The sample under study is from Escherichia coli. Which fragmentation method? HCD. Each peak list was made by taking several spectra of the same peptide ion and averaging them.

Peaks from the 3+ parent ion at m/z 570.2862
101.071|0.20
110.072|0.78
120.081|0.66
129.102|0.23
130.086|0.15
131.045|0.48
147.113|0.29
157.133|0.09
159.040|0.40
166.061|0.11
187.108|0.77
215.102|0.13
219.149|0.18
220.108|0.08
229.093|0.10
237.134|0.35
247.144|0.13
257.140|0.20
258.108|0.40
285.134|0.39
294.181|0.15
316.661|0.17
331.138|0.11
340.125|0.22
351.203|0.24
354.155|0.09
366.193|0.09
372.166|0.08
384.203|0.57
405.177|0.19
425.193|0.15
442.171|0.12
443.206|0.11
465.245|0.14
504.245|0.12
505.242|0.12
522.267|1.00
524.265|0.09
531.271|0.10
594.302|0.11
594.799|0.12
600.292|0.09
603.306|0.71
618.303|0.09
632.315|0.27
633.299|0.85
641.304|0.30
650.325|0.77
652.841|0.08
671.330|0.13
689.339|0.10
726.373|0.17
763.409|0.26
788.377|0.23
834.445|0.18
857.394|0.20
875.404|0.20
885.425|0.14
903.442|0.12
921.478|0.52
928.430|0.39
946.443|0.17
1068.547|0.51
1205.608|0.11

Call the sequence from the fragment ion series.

The precursor at m/z 570.2862, charge 3+, has a neutral mass of 1707.837 Da.

The y ladder begins at 19.018 (water plus a proton) and is read from the C-terminus:
y1 147.113: +128.095 = K
y2 294.181: +147.068 = F
y3 351.203: +57.022 = G
y4 465.245: +114.042 = N
y5 522.267: +57.022 = G
y6 650.325: +128.058 = Q
y7 763.409: +113.084 = L/I
y8 834.445: +71.036 = A
y9 921.478: +87.033 = S
y10 1068.547: +147.069 = F
y11 1205.608: +137.061 = H
The whole peptide (MH+) lies 503.24 above the last y ion, matching a gap (residues unknown)

The b ladder begins at 1.007 (a proton) and is read from the N-terminus:
b1 159.040: +158.033 = D with the terminal +43.01
b2 258.108: +99.068 = V
b3 405.177: +147.069 = F
b4 504.245: +99.068 = V
b5 641.304: +137.059 = H
b6 788.377: +147.073 = F
b7 875.404: +87.027 = S
b8 946.443: +71.039 = A

Peptide: (carb)-DVFVHFSAIQGNGFK | calculated mass: 1707.837 Da. The mass differences alone cannot distinguish L from I.

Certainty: 99%
Annotation: 101.07 is immonium Q | 110.07 is immonium H | 120.08 is immonium F | 129.10 is y1-H2O | 130.09 is y1-NH3 | 131.05 is a1 | 147.11 is y1 | 159.04 is b1 | 219.15 is internal-VF-CO | 229.09 is internal-GNG | 237.13 is internal-VH | 247.14 is internal-VF | 257.14 is internal-HF-CO | 258.11 is b2 | 285.13 is internal-HF | 294.18 is y2 | 351.20 is y3 | 354.16 is internal-HFS-H2O | 372.17 is internal-HFS | 384.20 is internal-FVH | 405.18 is b3 | 443.21 is internal-HFSA | 465.25 is y4 | 504.25 is b4 | 505.24 is y5-NH3 | 522.27 is y5 | 531.27 is internal-FVHF | 594.30 is b10++ | 594.80 is y11-NH3++ | 603.31 is y11++ | 633.30 is y6-NH3 | 641.30 is b5 | 650.33 is y6 | 652.84 is y12++ | 726.37 is y13++ | 763.41 is y7 | 788.38 is b6 | 834.45 is y8 | 857.39 is b7-H2O | 875.40 is b7 | 921.48 is y9 | 928.43 is b8-H2O | 946.44 is b8 | 1068.55 is y10 | 1205.61 is y11